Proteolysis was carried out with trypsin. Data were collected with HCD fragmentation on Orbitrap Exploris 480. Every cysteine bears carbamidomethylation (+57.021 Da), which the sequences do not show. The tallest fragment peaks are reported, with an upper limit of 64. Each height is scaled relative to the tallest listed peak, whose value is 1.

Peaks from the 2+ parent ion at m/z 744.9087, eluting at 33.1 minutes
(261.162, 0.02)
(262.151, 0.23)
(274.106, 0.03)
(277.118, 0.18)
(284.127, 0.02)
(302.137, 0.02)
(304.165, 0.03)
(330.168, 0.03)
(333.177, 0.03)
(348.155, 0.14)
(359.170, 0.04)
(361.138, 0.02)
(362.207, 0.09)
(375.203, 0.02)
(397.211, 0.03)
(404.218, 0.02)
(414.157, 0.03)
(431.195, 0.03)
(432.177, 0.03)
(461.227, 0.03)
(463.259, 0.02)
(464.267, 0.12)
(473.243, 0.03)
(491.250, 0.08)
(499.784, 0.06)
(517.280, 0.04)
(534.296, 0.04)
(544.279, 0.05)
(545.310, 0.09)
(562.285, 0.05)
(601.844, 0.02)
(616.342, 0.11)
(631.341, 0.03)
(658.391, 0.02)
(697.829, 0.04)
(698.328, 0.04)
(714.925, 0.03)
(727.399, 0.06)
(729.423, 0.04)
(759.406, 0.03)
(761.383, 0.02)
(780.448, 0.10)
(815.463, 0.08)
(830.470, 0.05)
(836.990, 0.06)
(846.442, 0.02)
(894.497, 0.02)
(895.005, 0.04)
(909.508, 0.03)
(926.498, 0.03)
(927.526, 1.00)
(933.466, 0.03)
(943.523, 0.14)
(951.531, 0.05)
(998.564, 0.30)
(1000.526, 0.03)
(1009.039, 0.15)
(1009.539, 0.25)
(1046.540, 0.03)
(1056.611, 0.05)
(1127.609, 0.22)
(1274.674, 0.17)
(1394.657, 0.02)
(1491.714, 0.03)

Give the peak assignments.
304.165 [y2 +ER]; 375.203 [y3 +A]; 545.310 [y5 +GL]; 616.342 [y6 +A]; 729.423 [y7 +L]; 830.470 [y8 +T]; 927.526 [y9 +P]; 464.267 [y9(2+)]; 998.564 [y10 +A]; 499.784 [y10(2+)]; 1127.609 [y11 +E]; 1274.674 [y12 +F]; 362.207 [b3 +TLF]; 491.250 [b4 +E]; 562.285 [b5 +A]; 909.508 [y9-H2O]; 473.243 [b4-H2O]; 544.279 [b5-H2O]; 926.498 [b9-H2O]; 463.259 [a4]; 534.296 [a5]; 277.118 [internal FE]; 348.155 [internal FEA]

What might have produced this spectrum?
TLFEAPTLAGLAER
Est. probability: 0.99

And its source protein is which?
Non-ribosomal peptide synthetase/polyketide synthase (MXAN_3779, Q1D5W2), residues 4250 to 4263.

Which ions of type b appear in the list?
b3, b4 and b5.

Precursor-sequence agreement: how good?
The theoretical m/z is 744.9065, which gives an error of +3.0 ppm.

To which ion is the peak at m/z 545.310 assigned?
For m/z 545.310, the assignment is y5: the last 5 residues (GLAER), charge 1+.